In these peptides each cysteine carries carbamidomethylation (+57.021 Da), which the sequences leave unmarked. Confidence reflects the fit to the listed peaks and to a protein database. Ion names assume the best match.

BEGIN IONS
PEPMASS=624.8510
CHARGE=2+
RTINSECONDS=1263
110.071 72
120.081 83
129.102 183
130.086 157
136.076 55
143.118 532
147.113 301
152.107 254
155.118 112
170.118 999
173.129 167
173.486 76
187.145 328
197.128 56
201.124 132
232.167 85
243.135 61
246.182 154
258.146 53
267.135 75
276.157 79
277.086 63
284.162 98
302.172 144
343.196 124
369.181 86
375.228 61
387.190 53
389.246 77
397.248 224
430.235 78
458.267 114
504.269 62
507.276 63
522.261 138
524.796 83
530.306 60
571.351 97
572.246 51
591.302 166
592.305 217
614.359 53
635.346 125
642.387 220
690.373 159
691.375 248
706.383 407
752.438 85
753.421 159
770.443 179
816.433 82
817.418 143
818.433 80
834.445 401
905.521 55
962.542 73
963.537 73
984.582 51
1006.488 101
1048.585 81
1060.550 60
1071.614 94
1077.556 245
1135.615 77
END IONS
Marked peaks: 706.38 (y6), 834.45 (y7), 147.11 (y1), 397.25 (b3-H2O), 642.39 (y6-CH4SO), 129.10 (y1-H2O), 770.44 (y7-CH4SO), 173.13 (a2), 130.09 (y1-NH3), 246.18 (y2), 817.42 (y7-NH3), 522.26 (y4), 201.12 (b2), 635.35 (y5), 458.27 (y4-CH4SO), 571.35 (y5-CH4SO), 1071.61 (y9-CH4SO), 524.80 (y8 2+), 816.43 (y7-H2O), 1048.59 (y8), 430.24 (int SK(hib)Q), 1135.62 (y9), 375.23 (y3), 614.36 (b5), 984.58 (y8-CH4SO)
Interpretation: LSK(hib)QALM(ox)EVK, 90%
Bonds covered: 9 of 9; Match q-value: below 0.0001; From protein: Hexokinase-1 (Hk1, P17710); Position in protein: 535-544; Organism: Mus musculus; Neutral mass: 1247.687 Da; Order taken from the database: none

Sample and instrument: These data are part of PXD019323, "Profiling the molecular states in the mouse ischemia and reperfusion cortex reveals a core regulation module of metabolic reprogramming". Species: Mus musculus. Protein cleavage by trypsin. Recorded with HCD fragmentation (instrument: Q Exactive Plus).